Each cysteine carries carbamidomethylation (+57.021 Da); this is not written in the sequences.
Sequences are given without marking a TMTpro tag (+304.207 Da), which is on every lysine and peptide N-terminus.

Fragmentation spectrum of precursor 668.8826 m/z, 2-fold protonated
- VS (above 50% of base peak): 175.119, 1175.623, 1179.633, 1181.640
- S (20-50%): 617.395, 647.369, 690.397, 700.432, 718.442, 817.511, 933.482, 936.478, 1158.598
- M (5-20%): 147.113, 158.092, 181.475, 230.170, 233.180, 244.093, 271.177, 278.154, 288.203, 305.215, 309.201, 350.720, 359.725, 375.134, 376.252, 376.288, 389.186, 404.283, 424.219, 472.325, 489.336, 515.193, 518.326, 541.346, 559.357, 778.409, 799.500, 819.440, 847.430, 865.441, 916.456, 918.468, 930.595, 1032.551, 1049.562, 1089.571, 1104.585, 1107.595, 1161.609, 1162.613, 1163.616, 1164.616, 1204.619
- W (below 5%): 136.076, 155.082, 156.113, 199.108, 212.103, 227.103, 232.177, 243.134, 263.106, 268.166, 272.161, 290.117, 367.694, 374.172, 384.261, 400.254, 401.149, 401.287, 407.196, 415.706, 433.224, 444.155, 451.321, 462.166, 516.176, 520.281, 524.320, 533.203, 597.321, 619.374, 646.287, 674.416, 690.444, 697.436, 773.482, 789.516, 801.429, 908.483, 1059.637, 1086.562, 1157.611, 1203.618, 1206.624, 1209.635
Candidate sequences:
1) VNEMSAILR: 99%
Chemical formula: C51[13C]7H102N14[15N]2O17S
Calculated monoisotopic mass: 1335.7505 Da
Bonds covered: 8 of 8
Stretches of unproven order: none
Annotation: 158.09 y1-NH3+, 175.12 y1+, 271.18 y2-NH3+, 272.16 int SAI, 288.20 y2+, 290.12 int MSA, 305.22 whole tag, 375.13 int NEM, 376.29 a1+, 384.26 y3-NH3+, 401.29 y3+, 404.28 b1+, 462.17 int NEMS, 472.33 y4+, 518.33 b2+, 541.35 y5-H2O+, 559.36 y5+, 619.37 a3+, 647.37 b3+, 690.40 y6+, 778.41 b4+, 801.43 y7-H2O+, 819.44 y7+, 847.43 b5-H2O+, 865.44 b5+, 908.48 a6+, 916.46 y8-NH3+, 918.47 b6-H2O+, 933.48 y8+, 936.48 b6+, 1049.56 b7+

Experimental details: The study covers Homo sapiens and Mus musculus. Sample details: run type: fraction series; material: hippocampus; tmt channels: wild type and Crbn knockout mice (4 each); fraction: 14. Digestion of the proteins employed trypsin. How were the spectra acquired? On Orbitrap Eclipse, using HCD.